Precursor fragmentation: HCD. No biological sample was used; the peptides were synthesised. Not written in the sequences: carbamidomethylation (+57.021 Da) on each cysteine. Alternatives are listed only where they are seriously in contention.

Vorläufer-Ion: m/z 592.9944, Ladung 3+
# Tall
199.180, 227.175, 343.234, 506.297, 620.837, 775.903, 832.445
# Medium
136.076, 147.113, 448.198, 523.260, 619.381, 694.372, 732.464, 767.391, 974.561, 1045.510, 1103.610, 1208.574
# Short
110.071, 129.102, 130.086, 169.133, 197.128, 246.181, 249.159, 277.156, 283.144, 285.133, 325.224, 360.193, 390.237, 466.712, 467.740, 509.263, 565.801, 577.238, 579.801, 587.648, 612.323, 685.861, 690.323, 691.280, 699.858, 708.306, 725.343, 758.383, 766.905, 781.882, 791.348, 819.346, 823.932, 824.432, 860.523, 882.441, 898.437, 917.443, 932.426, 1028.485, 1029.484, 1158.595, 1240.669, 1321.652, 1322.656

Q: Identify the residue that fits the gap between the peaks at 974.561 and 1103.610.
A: The gap comes to 129.049. The residue that fits is glutamate (E), residue mass 129.043.

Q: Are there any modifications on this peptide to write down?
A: None to report.

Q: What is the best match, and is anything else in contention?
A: {"ILYFHENQLIYPVK": "confident, 99%"}

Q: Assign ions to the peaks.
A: 775.903 y12++ | 199.180 a2+ | 832.445 y13++ | 620.837 y10++ | 343.234 y3+ | 227.175 b2+ | 506.297 y4+ | 694.372 y11++ | 619.381 y5+ | 1045.510 b8+ | 767.391 y12-NH3++ | 732.464 y6+ | 1103.610 y9+ | 448.198 int(YFH) | 523.260 b8++ | 147.113 y1+ | 136.076 immonium Y | 974.561 y8+ | 824.432 y13-NH3++ 13C | 1158.595 b9+ | 823.932 y13-NH3++ | 1240.669 y10+ | 766.905 y12-H2O++ | 685.861 y11-NH3++ | 577.238 int(YFHE) | 612.323 y10-NH3++ | 277.156 int(LY) | 579.801 b9++ | 130.086 y1-NH3+ | 110.071 immonium H | 197.128 int(PV) | 860.523 y7+ | 129.102 y1-H2O+ | 169.133 int(PV-CO) | 917.443 b7+ | 285.133 int(FH) | 1029.484 b8-NH3+ 13C | 390.237 b3+ | 249.159 int(LY-CO) | 1028.485 b8-NH3+ | 360.193 int(YPV) | 246.181 y2+ | 325.224 y3-H2O+

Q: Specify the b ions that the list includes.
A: b2, b3, b7, b8 and b9.